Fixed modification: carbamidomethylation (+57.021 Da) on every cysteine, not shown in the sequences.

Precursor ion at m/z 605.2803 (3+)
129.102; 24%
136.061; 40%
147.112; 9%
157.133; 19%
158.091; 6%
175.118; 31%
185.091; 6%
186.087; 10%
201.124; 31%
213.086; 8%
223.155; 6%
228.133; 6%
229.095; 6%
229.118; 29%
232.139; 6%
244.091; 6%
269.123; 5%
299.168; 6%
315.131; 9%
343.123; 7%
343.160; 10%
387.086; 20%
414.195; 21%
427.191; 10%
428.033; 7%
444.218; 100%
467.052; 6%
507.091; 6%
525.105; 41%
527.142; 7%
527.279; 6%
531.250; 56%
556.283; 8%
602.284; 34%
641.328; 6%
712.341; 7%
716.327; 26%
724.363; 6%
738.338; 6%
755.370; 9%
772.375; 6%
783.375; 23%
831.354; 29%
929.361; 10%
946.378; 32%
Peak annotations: y1 +R = 175.118 | y4 +PGD = 444.218 | y5 +S = 531.250 | y6 +A = 602.284 | y7 +N = 716.327 | y8 +D = 831.354 | y9 +D = 946.378 | b2 +VE = 229.118 | b3 +N = 343.160 | b4 +A = 414.195 | b5 +L = 527.279 | b6 +N = 641.328 | b7 +N = 755.370 | y1-17 = 158.091 | y4-17 = 427.191 | y9-17 = 929.361 | b7-17 = 738.338 | a2 = 201.124 | int SP = 185.091 | int NA = 186.087 | int LN = 228.133 | int EN = 244.091 | int NAL = 299.168 | int ENA = 315.131
Rank 1: VENALNNLDDNASPGDR
Probability correct: 0.99
Theoretical neutral mass: 1812.8238 Da
Precursor error: -2.6 ppm
Cleavages seen: 13 of 16
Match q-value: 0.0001
From protein: Shroom family member 2 (SHROOM2, F7HNU4)
Location: 1501-1517
Residues the ladder does not order: V1-E2, P14-D16

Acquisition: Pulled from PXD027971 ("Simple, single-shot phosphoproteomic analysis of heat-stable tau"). Organisms in this study: Macaca mulatta and Rattus norvegicus. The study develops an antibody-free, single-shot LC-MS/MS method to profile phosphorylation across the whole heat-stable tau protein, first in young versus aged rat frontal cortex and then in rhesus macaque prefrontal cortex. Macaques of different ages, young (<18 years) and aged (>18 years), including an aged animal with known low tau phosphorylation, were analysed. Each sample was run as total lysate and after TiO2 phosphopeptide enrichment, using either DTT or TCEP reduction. Experimental condition: material: dorsolateral prefrontal cortex; time: 7 years of age; age group: young; extract: heat-stable fraction, TiO2 phosphopeptide enrichment. enzyme=trypsin. Instrument for these spectra: Q Exactive.